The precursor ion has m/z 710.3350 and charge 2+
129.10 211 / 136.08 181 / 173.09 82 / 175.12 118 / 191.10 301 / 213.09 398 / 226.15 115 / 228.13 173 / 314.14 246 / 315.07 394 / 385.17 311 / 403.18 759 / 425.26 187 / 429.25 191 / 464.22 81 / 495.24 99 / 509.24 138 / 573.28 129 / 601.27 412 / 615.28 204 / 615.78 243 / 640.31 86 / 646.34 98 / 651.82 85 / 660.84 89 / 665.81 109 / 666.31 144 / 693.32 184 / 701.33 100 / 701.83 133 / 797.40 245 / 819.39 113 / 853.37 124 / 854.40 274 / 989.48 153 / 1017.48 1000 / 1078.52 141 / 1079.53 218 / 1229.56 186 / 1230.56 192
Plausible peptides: {"YGKDHPVGYPDTA": "near certain"}
Chemical formula: C64H90N16O21
Theoretical neutral mass: 1418.6466 Da
Matched intensity: 68%
Bonds covered: 6 of 12
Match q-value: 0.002
Precursor neutral mass: 1418.655 Da
Peptide ends: one end was not made by the enzyme
Assignments: 136.08 imm Y | 173.09 y2-H2O | 191.10 y2 | 213.09 int(PD) | 314.14 int(PDT) | 385.17 y4-H2O | 403.18 y4 | 464.22 b4 | 509.24 b9++ | 573.28 a5 | 601.27 b5 | 615.28 b11++ | 615.78 b11++ M+1 | 665.81 b12++ | 666.31 b12++ M+1 | 701.33 parent-H2O++ | 701.83 parent-H2O++ M+1 | 797.40 b7 | 819.39 y8 | 989.48 a9 | 1017.48 b9 | 1229.56 b11 | 1230.56 b11 M+1

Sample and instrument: Experimental condition: organism: Desulfofundulus kuznetsovii; strain: TPOSR; material: cells; genotype: wild type; treatment: electron donor: lactate (control); dose: 20 mM; time: mid-exponential phase; setting: 55 °C. Digested with trypsin. Acquisition: HCD on Orbitrap Exploris 480.